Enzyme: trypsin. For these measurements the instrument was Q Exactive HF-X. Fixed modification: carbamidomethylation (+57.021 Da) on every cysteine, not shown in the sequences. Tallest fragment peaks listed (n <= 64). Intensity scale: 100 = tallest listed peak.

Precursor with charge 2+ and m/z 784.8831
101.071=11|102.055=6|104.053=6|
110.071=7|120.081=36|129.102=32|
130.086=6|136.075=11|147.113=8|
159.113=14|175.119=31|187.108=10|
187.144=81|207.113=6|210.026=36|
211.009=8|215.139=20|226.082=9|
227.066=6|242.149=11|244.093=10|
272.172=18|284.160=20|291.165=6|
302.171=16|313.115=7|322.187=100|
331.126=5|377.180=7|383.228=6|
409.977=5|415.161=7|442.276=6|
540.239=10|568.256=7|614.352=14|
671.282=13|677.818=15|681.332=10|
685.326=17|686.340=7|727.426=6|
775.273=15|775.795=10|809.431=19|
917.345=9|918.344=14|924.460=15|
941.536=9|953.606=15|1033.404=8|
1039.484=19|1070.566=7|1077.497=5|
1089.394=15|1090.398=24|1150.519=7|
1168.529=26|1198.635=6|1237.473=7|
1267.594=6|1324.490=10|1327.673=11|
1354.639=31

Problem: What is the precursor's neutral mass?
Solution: Neutral mass: 1567.752 Da; formula: (m/z − 1.00728) × 2.

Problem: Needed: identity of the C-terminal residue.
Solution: Arginine [R].

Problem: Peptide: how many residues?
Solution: 13 residues.

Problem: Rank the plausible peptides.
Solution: TISVEDDKIMDFR
Confidence: firm, 99%

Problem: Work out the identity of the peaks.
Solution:
| m/z | ion |
|---|---|
| 102.055 | immonium E |
| 104.053 | immonium M |
| 120.081 | immonium F |
| 159.113 | SV-28 internal |
| 175.119 | y1 |
| 187.108 | SV internal |
| 187.144 | a2 |
| 215.139 | b2 |
| 284.160 | b3-18 |
| 302.171 | b3 |
| 322.187 | y2 |
| 383.228 | b4-18 |
| 568.256 | y4 |
| 677.818 | y11^2 |
| 681.332 | y5 |
| 809.431 | y6 |
| 924.460 | y7 |
| 1039.484 | y8 |
| 1150.519 | y9-18 |
| 1168.529 | y9 |
| 1267.594 | y10 |
| 1354.639 | y11 |

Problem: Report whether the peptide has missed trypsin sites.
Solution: 1, located after K8.